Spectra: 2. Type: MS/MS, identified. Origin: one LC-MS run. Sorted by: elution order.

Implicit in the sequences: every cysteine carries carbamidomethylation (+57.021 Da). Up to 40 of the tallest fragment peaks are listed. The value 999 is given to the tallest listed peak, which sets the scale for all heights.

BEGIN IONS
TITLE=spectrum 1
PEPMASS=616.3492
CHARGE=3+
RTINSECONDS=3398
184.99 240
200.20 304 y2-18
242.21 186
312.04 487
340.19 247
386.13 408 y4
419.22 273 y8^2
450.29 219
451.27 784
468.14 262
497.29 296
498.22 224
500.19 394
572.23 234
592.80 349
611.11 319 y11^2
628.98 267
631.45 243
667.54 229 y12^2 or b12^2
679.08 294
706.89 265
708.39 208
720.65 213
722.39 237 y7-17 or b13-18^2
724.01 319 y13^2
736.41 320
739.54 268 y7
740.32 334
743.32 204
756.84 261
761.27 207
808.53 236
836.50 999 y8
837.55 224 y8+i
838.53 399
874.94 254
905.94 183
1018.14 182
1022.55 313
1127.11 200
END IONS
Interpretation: DTLALLQKQPPQQPAAK (prob. 90%)
Molecular formula: C82H139N23O25
Theoretical neutral mass: 1846.0312 Da
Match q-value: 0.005

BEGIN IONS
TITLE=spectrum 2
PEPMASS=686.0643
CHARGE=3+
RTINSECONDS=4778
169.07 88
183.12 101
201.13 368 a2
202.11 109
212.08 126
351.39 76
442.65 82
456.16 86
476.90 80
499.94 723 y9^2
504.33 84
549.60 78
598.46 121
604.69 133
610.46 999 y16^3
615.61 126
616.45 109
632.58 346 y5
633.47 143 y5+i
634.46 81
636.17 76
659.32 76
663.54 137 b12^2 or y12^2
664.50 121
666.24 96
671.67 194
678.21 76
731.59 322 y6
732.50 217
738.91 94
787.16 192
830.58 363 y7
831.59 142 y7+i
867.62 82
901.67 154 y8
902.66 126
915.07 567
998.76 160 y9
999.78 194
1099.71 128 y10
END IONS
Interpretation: EVPNYKLITPAVVSERLK (prob. 90%)
Molecular formula: C94H158N24O27
Theoretical neutral mass: 2055.1728 Da
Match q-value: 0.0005

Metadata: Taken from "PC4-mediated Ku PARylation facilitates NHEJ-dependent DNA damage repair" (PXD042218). Taxonomy: Homo sapiens. Sample details: strain: Huh7; material: cell lysate; treatment: immunoprecipitation with anti-PC4 antibody; extract: anti-PC4 immunoprecipitate. The protein sample was treated with trypsin for digestion. Instrument = Orbitrap Fusion; fragmentation = HCD. Low-resolution MS/MS; allow 0.5 m/z on fragment masses.